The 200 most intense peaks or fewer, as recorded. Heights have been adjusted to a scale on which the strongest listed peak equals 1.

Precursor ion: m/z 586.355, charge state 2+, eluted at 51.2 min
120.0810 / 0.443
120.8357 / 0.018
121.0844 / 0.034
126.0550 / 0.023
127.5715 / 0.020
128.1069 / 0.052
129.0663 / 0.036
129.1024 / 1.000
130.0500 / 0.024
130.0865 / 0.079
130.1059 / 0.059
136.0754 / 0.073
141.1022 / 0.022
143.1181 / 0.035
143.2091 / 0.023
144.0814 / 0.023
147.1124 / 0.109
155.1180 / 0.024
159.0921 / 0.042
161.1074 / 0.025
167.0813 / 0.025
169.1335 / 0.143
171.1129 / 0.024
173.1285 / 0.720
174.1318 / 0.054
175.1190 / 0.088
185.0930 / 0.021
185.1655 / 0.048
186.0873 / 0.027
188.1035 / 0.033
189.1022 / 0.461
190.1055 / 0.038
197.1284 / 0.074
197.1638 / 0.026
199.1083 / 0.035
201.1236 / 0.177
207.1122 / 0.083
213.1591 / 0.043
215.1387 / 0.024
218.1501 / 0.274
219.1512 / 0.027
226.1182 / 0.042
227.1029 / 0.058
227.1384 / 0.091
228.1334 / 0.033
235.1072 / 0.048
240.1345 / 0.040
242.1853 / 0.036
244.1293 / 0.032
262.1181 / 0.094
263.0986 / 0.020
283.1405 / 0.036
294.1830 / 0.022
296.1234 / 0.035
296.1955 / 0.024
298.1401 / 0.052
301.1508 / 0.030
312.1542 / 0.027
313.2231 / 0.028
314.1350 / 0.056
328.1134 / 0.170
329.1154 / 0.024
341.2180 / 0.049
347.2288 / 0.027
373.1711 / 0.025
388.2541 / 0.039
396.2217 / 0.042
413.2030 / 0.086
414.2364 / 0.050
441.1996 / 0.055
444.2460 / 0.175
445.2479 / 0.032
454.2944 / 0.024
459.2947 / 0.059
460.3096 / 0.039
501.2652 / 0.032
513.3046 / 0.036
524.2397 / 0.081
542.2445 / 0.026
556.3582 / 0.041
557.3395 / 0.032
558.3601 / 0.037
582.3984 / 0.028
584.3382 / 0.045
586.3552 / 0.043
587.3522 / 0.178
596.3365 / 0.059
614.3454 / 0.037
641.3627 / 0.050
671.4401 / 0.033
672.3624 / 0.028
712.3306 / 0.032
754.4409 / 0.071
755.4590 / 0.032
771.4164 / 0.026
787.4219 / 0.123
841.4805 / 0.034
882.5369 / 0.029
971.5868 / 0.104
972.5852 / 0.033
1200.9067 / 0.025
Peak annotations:
218.15: y2+ +KA
388.25: y4+ +GL
459.29: y5+ +A
558.36: y6+ +V
671.44: y7+ +L
971.59: y10+ +GDK
201.12: b2+ +SI
373.17: b4+ +GD
501.27: b5+ +K
614.35: b6+ +L
841.48: b9+ +VAG
313.22: y3-H2O+
240.13: b3-H2O+
596.34: b6-H2O+
173.13: a2+
586.36: p++
228.13: VAG internal
301.15: GDK internal
341.22: LVAG internal
414.24: IGDK internal
174.13: a2+ 13C
219.15: y2+ 13C
972.59: y10+ 13C
Candidate sequences: {"SIGDKLVAGLKA": "very high, 99%"}
Modifications: none; Molecular formula: C52H94N14O16; Calculated monoisotopic mass: 1170.6972 Da; Matched intensity: 26%; Bonds covered: 8 of 11; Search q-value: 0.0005; Observed mass: 1170.695 Da

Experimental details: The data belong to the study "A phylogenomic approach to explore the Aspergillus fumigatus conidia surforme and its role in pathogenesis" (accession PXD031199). Sample details: material: conidial surface peptides (trypsin shaving); medium: potato dextrose agar. Protease for the digest: trypsin. Spectra from Q Exactive HF.